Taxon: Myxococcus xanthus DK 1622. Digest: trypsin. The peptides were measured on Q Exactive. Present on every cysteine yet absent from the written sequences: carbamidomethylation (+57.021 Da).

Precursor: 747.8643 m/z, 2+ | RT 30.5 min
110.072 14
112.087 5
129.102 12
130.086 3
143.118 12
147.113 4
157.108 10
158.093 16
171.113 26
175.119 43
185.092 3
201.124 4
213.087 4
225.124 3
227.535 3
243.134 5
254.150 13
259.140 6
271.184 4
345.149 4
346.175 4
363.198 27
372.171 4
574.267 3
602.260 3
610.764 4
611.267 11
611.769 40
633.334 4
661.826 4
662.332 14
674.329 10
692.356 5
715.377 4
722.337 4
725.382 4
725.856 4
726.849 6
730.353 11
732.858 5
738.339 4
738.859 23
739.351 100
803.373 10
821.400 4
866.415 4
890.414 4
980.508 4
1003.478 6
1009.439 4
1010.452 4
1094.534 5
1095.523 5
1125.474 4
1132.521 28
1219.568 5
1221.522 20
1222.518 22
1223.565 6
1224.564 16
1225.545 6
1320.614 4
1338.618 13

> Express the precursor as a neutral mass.
With 1.00728 as the proton mass, (m/z − 1.00728) × 2 = 1493.714 Da.

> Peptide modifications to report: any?
Modifications to report: none.

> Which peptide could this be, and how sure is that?
RLGMSEESLESTR
Certainty: 99%

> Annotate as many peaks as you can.
imm(R-NH3) 112.09
int(LG-CO) 143.12
y(1)-H2O 157.11
y(1)-NH3 158.09
int(LG) 171.11
y(1) 175.12
int(SL) 201.12
int(LE-H2O) 225.12
int(LE) 243.13
y(2)-NH3 259.14
y(3)-NH3 346.18
y(3) 363.20
b(6) 674.33
y(6) 692.36
prec-H2O^2 738.86
prec-NH3^2 739.35
b(7) 803.37
y(7) 821.40
b(8) 890.41
b(9) 1003.48
b(10) 1132.52
b(11) 1219.57
y(11) 1225.55
b(12) 1320.61
y(12) 1338.62

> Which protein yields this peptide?
Transcriptional regulator, LuxR family (MXAN_6889, Q1CX69), residues 133 to 145.